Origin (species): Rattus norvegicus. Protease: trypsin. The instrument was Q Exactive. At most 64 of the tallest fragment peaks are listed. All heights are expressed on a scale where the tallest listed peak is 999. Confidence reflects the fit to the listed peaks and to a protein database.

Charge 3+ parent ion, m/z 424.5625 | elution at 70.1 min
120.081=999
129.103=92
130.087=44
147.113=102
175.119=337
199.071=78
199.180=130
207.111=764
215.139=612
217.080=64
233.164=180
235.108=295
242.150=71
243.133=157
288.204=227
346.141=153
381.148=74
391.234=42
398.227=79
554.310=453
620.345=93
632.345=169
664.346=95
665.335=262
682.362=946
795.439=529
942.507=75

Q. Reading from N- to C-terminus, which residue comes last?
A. The residue is arginine (R).

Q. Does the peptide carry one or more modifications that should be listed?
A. No reportable modification.

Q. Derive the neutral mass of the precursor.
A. Using (m/z − 1.00728) × 3, the mass is 1270.666 Da.

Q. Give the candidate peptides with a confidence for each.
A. LESFIQEHLR (high, 99%)

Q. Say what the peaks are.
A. 120.081 [Imm-F], 175.119 [y_1], 199.071 [int ES-H2O], 207.111 [int SF-CO], 215.139 [a_2], 217.080 [int ES], 235.108 [int SF], 242.150 [int IQ], 243.133 [b_2], 288.204 [y_2], 398.227 [y_6(2+)], 554.310 [y_4], 664.346 [y_5-H2O], 665.335 [y_5-NH3], 682.362 [y_5], 795.439 [y_6], 942.507 [y_7]

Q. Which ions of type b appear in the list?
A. b2.

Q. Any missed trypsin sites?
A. Count: 0.

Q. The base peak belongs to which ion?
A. It is Imm-F at m/z 120.081: the immonium ion of phenylalanine.

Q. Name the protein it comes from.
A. CD151 antigen (Cd151, Q9QZA6), residues 212 to 221.